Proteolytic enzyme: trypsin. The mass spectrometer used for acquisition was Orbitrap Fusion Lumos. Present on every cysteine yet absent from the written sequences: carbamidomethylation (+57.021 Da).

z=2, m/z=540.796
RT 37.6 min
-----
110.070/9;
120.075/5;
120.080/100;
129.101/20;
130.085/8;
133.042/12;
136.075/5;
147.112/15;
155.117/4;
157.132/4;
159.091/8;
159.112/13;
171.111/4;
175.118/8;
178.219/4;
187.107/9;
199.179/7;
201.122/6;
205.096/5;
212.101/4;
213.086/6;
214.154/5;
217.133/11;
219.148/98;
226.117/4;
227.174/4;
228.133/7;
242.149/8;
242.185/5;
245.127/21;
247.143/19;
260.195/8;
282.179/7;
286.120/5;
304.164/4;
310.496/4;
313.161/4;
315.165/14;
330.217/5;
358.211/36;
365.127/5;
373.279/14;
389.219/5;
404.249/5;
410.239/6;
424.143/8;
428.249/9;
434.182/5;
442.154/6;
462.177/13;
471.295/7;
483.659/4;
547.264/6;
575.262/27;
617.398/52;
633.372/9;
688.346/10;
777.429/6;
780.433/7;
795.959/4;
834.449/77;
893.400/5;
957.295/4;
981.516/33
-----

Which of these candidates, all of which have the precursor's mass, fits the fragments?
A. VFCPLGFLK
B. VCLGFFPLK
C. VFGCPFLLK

C: VFGCPFLLK.

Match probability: 99%
Fragment annotation:
- 147.112: y1+
- 260.195: y2+
- 373.279: y3+
- 617.398: y5+
- 777.429: y6+
- 389.219: y6++
- 834.449: y7+
- 981.516: y8+
- 247.143: b2+
- 304.164: b3+
- 129.101: y1-H2O+
- 130.085: y1-NH3+
- 242.185: y2-H2O+
- 219.148: a2+
- 199.179: int. LL-CO
- 205.096: int. FG
- 217.133: int. PF-CO
- 227.174: int. LL
- 245.127: int. PF
- 358.211: int. PFL
- 365.127: int. FGC
- 462.177: int. FGCP
- 471.295: int. PFLL
- 120.080: immonium F
- 133.042: immonium C(cam)